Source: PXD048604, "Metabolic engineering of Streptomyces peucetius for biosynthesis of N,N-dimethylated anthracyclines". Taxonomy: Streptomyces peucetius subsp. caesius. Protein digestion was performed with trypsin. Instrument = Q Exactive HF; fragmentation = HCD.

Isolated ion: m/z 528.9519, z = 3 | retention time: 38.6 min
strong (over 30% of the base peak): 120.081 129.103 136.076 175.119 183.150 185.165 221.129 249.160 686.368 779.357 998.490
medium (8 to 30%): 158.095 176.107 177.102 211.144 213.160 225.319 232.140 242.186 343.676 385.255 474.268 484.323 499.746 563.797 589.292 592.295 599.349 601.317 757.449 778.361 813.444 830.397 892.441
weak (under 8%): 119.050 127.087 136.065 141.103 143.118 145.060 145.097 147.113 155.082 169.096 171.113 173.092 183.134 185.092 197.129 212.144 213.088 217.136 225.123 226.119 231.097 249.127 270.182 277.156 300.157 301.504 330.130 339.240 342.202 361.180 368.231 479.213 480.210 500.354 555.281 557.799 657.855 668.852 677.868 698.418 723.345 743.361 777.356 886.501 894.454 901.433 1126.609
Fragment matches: 175.119: y1, 232.140: y2, 361.180: y3, 474.268: y4, 589.292: y5, 343.676: y6^2, 743.361: y7, 830.397: y8, 901.433: y9, 998.490: y10, 499.746: y10^2, 563.797: y11^2, 668.852: y13^2, 249.127: b2, 158.095: y1-NH3, 555.281: y11-NH3^2, 221.129: a2, 300.157: LEG internal, 339.240: PLK internal, 120.081: F immonium
Matches:
1) TFPLKPASGPDLEGR (confidence 0.99)
Formula: C71H113N19O22
Theoretical neutral mass: 1583.8308 Da
Precursor error: +2.0 ppm
Protein: glycogen phosphorylase (glgP, A0ABY6IBX1)
Taxon: Streptomyces peucetius
Neutral mass: 1583.834 Da